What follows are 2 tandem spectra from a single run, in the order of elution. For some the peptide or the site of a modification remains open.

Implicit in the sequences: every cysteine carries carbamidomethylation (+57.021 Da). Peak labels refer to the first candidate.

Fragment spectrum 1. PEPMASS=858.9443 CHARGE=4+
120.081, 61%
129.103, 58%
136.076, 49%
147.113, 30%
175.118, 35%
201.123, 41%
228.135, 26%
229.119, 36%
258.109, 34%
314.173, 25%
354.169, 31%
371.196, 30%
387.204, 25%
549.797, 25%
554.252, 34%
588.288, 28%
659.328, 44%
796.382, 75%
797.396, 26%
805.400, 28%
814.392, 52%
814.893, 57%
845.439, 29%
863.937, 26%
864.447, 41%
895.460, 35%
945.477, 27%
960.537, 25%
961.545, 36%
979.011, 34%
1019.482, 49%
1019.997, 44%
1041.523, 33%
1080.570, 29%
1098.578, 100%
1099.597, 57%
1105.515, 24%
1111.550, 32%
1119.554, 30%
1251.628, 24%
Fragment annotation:
* 147.113 = y1 +K
* 845.439 = y7
* 1019.482 = y18++
* 1111.550 = y20++ +AL
* 1098.578 = b11
* 549.797 = b11++
* 129.103 = y1-H2O
* 796.382 = y13-NH3++
* 1080.570 = b11-H2O
* 371.196 = ADIA internal
* 120.081 = Imm-F
* 136.076 = Imm-Y
Best candidate: KATVDLGLNADIALGDGTVSTYFQHDILNENK
Confidence in the match: 55%
Other possibilities: something else 45%
Neutral mass: 3431.748 Da

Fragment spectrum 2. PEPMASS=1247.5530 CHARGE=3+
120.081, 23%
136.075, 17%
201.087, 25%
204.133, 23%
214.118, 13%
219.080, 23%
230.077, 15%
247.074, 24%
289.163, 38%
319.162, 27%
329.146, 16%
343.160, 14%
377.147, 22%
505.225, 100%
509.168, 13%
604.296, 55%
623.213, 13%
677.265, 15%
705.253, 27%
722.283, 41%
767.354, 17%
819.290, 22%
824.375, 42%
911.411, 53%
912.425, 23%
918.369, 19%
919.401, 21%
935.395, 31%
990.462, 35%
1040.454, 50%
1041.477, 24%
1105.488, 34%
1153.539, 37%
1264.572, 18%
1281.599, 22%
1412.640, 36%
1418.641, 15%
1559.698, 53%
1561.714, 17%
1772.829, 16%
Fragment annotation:
* 289.163 = y2 +NR
* 604.296 = y5 +SLD
* 990.462 = y9
* 1105.488 = y10 +N(+0.98)
* 1418.641 = y13 +QGK
* 767.354 = y14++ +D
* 824.375 = y15++ +N
* 201.087 = b2 +AE
* 1412.640 = b13-NH3
* 214.118 = GVG internal
* 343.160 = IND internal
* 120.081 = Imm-F
* 136.075 = Imm-Y
Best candidate: AEINDSLYGVGFYEGEFTTNDQGKN(+0.98)ASNNSLDNR
Confidence in the match: 55%
Other possibilities: something else 45%
Neutral mass: 3739.637 Da

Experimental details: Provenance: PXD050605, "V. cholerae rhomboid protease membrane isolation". Sampled organism(s): Vibrio cholerae O1 biovar El Tor str. N16961. Membrane fractions of Vibrio cholerae wild type, a glpG deletion mutant and an rssP insertion mutant were compared by label-free proteomics. The aim was to find proteins that need the rhomboid proteases GlpG or RssP for membrane localization. Recorded for this sample: strain: N16961; material: membrane fraction; fraction: gel band 10. Digestion of the proteins employed trypsin. The data come from Orbitrap Fusion Lumos.